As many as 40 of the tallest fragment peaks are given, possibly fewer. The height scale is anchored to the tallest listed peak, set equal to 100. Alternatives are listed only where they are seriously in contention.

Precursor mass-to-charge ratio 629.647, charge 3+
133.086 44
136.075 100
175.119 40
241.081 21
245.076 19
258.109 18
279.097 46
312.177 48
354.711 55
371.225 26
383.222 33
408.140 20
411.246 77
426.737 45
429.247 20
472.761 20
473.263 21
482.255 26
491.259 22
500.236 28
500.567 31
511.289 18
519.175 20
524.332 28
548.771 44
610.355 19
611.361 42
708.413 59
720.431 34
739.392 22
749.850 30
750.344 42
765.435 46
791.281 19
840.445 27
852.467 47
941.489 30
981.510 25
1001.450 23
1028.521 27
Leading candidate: (ac)-ISKQEYDESGPSIVHR
Assignment confidence: confident, 99%
Formula: C81H127N23O29 | Monoisotopic mass: 1885.9170 Da | Share of listed intensity explained: 69% | Stretches of unproven order: I1-K3, Q4-Y6
Peak assignments: Y immonium 136.075; y3 411.246; y6 708.413; y6²⁺ 354.711; y2 312.177; y8 852.467; int(YD) 279.097; y7 765.435; y8²⁺ 426.737; y10²⁺ 548.771; y13-NH3²⁺ 750.344; y5 611.361; y1 175.119; y7²⁺ 383.222; y13-H2O²⁺ 749.850; y4 524.332; b4-NH3 482.255; b3 371.225; y9 981.510; y9²⁺ 491.259; int(EYD) 408.140; int(DE) 245.076; int(QE) 258.109

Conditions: Sampled organism(s): Homo sapiens. Experimental condition: material: cells. The method of fragmentation was HCD.